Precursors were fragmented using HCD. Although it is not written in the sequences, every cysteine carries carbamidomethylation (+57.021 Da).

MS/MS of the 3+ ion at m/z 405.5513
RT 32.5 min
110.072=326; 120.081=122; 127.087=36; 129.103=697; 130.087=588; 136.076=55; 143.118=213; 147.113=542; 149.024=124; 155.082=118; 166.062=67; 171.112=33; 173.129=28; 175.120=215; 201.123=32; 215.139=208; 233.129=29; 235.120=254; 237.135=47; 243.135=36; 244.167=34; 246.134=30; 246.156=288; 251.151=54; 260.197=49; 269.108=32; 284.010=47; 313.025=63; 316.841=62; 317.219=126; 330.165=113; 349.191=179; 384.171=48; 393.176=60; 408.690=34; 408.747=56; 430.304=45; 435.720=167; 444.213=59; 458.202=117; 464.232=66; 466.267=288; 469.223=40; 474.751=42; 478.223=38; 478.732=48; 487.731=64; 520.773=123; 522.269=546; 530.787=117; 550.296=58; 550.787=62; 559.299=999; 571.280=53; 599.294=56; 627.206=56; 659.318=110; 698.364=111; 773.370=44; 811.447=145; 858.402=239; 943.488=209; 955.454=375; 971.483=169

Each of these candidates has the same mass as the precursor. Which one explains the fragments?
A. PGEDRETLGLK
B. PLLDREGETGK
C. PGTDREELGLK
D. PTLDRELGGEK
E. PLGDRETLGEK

A, i.e. PGEDRETLGLK.

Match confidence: 0.99
Marked peaks: 127.087 = a(2) | 129.103 = y(1)-18 | 130.087 = y(1)-17 | 143.118 = internal LG-28 | 147.113 = y(1) | 155.082 = b(2) | 171.112 = internal LG | 215.139 = internal TL | 260.197 = y(2) | 317.219 = y(3) | 384.171 = b(7)-18^2 | 393.176 = b(7)^2 | 408.747 = y(7)^2 | 430.304 = y(4) | 458.202 = internal GEDR | 466.267 = y(8)^2 | 469.223 = b(9)-18^2 | 478.223 = b(9)^2 | 522.269 = y(9)-17^2 | 530.787 = y(9)^2 | 550.296 = y(10)-18^2 | 550.787 = y(10)-17^2 | 559.299 = y(10)^2 | 955.454 = b(9)